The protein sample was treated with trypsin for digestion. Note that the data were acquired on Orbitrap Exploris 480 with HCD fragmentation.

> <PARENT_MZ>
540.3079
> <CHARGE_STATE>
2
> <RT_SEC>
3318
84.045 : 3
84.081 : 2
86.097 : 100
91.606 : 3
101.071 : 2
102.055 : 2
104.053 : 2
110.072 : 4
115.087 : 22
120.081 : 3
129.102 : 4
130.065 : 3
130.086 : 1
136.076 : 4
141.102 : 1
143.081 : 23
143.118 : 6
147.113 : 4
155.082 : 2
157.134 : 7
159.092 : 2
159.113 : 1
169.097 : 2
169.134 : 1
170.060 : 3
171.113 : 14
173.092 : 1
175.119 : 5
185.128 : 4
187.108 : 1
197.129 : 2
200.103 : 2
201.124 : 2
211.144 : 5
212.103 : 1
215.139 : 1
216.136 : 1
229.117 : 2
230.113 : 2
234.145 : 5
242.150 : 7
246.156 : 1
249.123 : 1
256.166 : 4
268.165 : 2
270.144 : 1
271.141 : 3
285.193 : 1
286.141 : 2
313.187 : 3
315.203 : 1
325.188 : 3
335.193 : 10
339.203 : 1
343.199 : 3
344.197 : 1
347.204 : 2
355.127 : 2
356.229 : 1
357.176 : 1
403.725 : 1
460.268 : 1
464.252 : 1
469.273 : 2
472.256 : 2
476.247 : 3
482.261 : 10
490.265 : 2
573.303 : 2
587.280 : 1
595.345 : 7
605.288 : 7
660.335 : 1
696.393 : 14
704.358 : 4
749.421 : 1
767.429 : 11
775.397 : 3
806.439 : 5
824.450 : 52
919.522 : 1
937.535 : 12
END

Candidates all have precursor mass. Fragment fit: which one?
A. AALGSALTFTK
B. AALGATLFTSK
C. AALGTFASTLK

Result: B, AALGATLFTSK.

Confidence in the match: 0.99
Annotation:
m/z 86.097: imm. L/I
m/z 824.450: y8
m/z 143.081: b2
m/z 115.087: a2
m/z 696.393: y6
m/z 937.535: y9
m/z 767.429: y7
m/z 482.261: y4
m/z 335.193: y3
m/z 157.134: internal-AL-CO
m/z 595.345: y5
m/z 242.150: internal-ALG
m/z 234.145: y2
m/z 806.439: y8-H2O
m/z 129.102: y1-H2O
m/z 256.166: b3
m/z 185.128: internal-AL
m/z 147.113: y1
m/z 313.187: b4
m/z 120.081: imm. F
m/z 343.199: internal-LGAT
m/z 197.129: internal-TL-H2O
m/z 230.113: internal-GAT
m/z 84.081: imm. K-NH3
m/z 469.273: y9++
m/z 155.082: internal-AT-H2O
m/z 215.139: internal-TL
m/z 460.268: y9-H2O++
m/z 173.092: internal-AT
m/z 285.193: a4
m/z 464.252: y4-H2O
m/z 130.086: y1-NH3
m/z 216.136: y2-H2O
m/z 403.725: y8-H2O++
m/z 749.421: y7-H2O
m/z 249.123: internal-FT
m/z 919.522: y9-H2O
m/z 212.103: internal-GAT-H2O
Probable second peptide in the scan: VALGDIDSAAVEETAR (3+, m/z 539.61): b2 171.113, y1 175.119, y2 246.156, y3 347.204, y4 476.247, y5 605.288, y6 704.358, y7 775.397